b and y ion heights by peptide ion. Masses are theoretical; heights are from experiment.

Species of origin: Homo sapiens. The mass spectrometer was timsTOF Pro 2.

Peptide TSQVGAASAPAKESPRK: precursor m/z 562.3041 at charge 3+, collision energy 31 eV
317.146 (407) [b3]
400.267 (218) [y3]
456.767 (373) [y8(2+)]
487.299 (44) [y4]
492.285 (412) [y9(2+)]
535.801 (422) [y10(2+)]
571.320 (630) [y11(2+)]
606.838 (407) [y12(2+)]
616.341 (267) [y5]
635.349 (674) [y13(2+)]
684.883 (999) [y14(2+)]
744.436 (218) [y6]
748.913 (679) [y15(2+)]
792.429 (776) [y16(2+)]
912.526 (407) [y8]
983.563 (383) [y9]
1070.595 (228) [y10]
1141.632 (267) [y11]
1212.670 (582) [y12]

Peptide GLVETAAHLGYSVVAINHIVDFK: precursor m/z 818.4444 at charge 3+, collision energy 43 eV
270.181 (554) [b3]
294.181 (500) [y2]
409.208 (409) [y3]
436.735 (644) [y7(2+)]
475.259 (451) [b10(2+)]
493.277 (391) [y8(2+)]
500.271 (668) [b5]
508.277 (60) [y4]
528.795 (578) [y9(2+)]
571.309 (536) [b6]
578.330 (728) [y10(2+)]
600.306 (259) [b12(2+)]
621.361 (235) [y5]
642.346 (187) [b7]
649.841 (602) [b13(2+)]
671.380 (512) [y12(2+)]
699.375 (548) [b14(2+)]
734.893 (427) [b15(2+)]
758.420 (481) [y6]
779.405 (373) [b8]
781.422 (283) [y14(2+)]
791.435 (409) [b16(2+)]
837.964 (999) [y15(2+)]
848.457 (60) [b17(2+)]
872.462 (536) [y7]
892.489 (842) [b9]
906.494 (403) [y16(2+)]
916.986 (704) [b18(2+)]
942.012 (301) [y17(2+)]
949.510 (349) [b10]
973.528 (481) [b19(2+)]
977.531 (379) [y18(2+)]
985.547 (421) [y8]
1023.063 (373) [b20(2+)]
1028.055 (584) [y19(2+)]
1056.584 (746) [y9]
1080.576 (313) [b21(2+)]
1092.576 (403) [y20(2+)]
1112.573 (277) [b11]
1142.110 (463) [y21(2+)]
1154.110 (644) [b22(2+)]
1155.652 (289) [y10]
1199.605 (421) [b12]
1298.674 (156) [b13]
1397.742 (150) [b14]
1468.779 (379) [b15]
1504.816 (421) [y13]
1674.921 (66) [y15]
1695.906 (349) [b17]

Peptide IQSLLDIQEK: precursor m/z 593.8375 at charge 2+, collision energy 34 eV
404.214 (416) [y3]
517.298 (530) [y4]
632.325 (495) [y5]
745.409 (999) [y6]
858.493 (469) [y7]
945.525 (416) [y8]

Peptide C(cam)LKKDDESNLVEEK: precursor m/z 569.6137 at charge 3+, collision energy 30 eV
405.198 (589) [y3]
488.724 (819) [b8(2+)]
504.266 (427) [y4]
617.350 (999) [y5]
717.360 (683) [y12(2+)]
731.393 (341) [y6]
760.366 (410) [b6]
818.425 (717) [y7]
889.408 (495) [b7]
947.468 (350) [y8]

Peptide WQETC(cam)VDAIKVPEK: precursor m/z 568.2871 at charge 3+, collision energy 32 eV
276.155 (288) [y2]
315.145 (363) [b2]
373.208 (815) [y3]
392.750 (999) [y7(2+)]
444.188 (415) [b3]
450.263 (405) [y8(2+)]
472.277 (273) [y4]
545.235 (99) [b4]
579.813 (415) [y10(2+)]
600.372 (655) [y5]
630.337 (94) [y11(2+)]
694.858 (565) [y12(2+)]
705.266 (325) [b5]
713.456 (259) [y6]
758.887 (485) [y13(2+)]
784.493 (528) [y7]
899.520 (839) [y8]
919.361 (179) [b7]
990.399 (137) [b8]
998.588 (316) [y9]
1158.619 (57) [y10]
1231.578 (198) [b10]
1259.666 (311) [y11]

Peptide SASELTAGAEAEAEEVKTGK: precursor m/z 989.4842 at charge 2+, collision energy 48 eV
433.277 (504) [y4]
589.283 (999) [b6]
660.320 (537) [b7]
717.341 (420) [b8]
788.378 (420) [b9]
790.430 (353) [y7]
861.468 (655) [y8]
917.421 (294) [b10]
988.458 (353) [b11]
990.510 (428) [y9]
1061.547 (403) [y10]
1190.590 (327) [y11]
1261.627 (336) [y12]
1318.649 (361) [y13]
1389.686 (537) [y14]

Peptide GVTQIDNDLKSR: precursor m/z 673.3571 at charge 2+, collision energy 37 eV
262.151 (300) [y2]
386.203 (470) [b4]
390.246 (329) [y3]
499.287 (223) [b5]
503.330 (694) [y4]
618.357 (323) [y5]
732.400 (400) [y6]
847.427 (999) [y7]
956.468 (335) [b9]
960.511 (394) [y8]
1088.569 (259) [y9]
1189.617 (311) [y10]

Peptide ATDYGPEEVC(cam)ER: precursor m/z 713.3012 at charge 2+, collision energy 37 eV
288.119 (706) [b3]
451.182 (898) [b4]
464.192 (434) [y3]
508.204 (605) [b5]
563.261 (999) [y4]
692.303 (555) [y5]
734.299 (182) [b7]
821.346 (646) [y6]
863.342 (706) [b8]
918.399 (979) [y7]
962.410 (91) [b9]
975.420 (858) [y8]
1138.483 (636) [y9]
1253.510 (767) [y10]

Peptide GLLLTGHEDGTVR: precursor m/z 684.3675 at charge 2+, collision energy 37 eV
813.385 (516) [y7]
821.452 (999) [b8]
870.406 (237) [y8]
936.479 (197) [b9]
971.454 (459) [y9]
1084.538 (197) [y10]

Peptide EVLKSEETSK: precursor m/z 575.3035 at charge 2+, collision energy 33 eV
229.118 (860) [b2]
234.145 (999) [y2]
335.193 (613) [y3]
342.202 (504) [b3]
464.235 (653) [y4]
470.297 (89) [b4]
680.310 (959) [y6]
686.372 (554) [b6]
808.405 (722) [y7]
815.415 (594) [b7]
916.462 (534) [b8]
921.489 (673) [y8]
1020.557 (139) [y9]

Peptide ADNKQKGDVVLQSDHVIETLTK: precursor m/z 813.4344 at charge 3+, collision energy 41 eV
248.160 (102) [y2]
301.114 (670) [b3]
429.209 (681) [b4]
462.292 (999) [y4]
635.836 (897) [y11(2+)]
803.487 (511) [y7]
877.470 (908) [y16(2+)]
924.484 (465) [b17(2+)]
956.480 (125) [b9]
989.005 (851) [b18(2+)]
1005.547 (670) [y18(2+)]
1039.529 (795) [b19(2+)]
1055.548 (659) [b10]
1055.573 (704) [y9]
1096.071 (636) [b20(2+)]
1142.605 (318) [y10]
1146.595 (840) [b21(2+)]
1270.664 (659) [y11]